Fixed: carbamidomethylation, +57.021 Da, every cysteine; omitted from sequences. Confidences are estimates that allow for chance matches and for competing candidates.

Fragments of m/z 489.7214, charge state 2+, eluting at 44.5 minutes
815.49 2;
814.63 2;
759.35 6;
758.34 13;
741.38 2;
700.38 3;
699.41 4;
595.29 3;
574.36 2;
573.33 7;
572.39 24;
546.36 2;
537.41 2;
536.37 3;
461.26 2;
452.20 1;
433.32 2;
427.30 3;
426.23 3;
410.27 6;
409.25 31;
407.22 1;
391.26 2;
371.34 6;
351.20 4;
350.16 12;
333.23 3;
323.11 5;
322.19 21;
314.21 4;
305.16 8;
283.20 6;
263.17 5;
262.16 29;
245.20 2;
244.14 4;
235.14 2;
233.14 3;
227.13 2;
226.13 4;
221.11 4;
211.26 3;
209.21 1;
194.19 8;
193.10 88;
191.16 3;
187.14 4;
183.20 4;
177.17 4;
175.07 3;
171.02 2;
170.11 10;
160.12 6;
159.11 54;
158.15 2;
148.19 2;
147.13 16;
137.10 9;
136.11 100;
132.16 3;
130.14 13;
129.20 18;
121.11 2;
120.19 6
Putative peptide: GYWYFDK
Posterior probability: 0.99
Alternatives: -
Calculated monoisotopic mass: 977.4283 Da
Share of listed intensity explained: 68%
From protein: Gliding motility protein GldO (BB050_00766, A0A1G5KDD9)
Position in protein: 205-211
Residues the ladder does not order: none
Fragment matches: immonium F 120.19, y1-18 129.20, immonium Y 136.11, y1 147.13, immonium W 159.11, a2 193.10, b2 221.11, y2-18 244.14, y2 262.16, y3-18 391.26, b3 407.22, y3 409.25, y3 13C 410.27, y6(2+) 461.26, y4 572.39, y4 13C 573.33, b5-18 699.41, y5 758.34, y5 13C 759.35

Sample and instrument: The sample was prepared from Flavobacterium sp. 316. Cultures in Minimal A medium (glucose) with 1.4 mM or 50 µM KH2PO4, harvested mid-exponential (~18 h); tryptic peptides, nanoLC reversed phase C18 (PepMap), Orbitrap Fusion, HCD with ion trap MS2, label-free quantification (MaxQuant). The sample: strain: DSM2064 (UW101); treatment: phosphate replete; dose: 1.4 mM KH2PO4; medium: Minimal A medium with glucose. The digest was prepared with trypsin. Instrument | Orbitrap Fusion ETD. Low-resolution MS/MS; allow 0.5 m/z on fragment masses.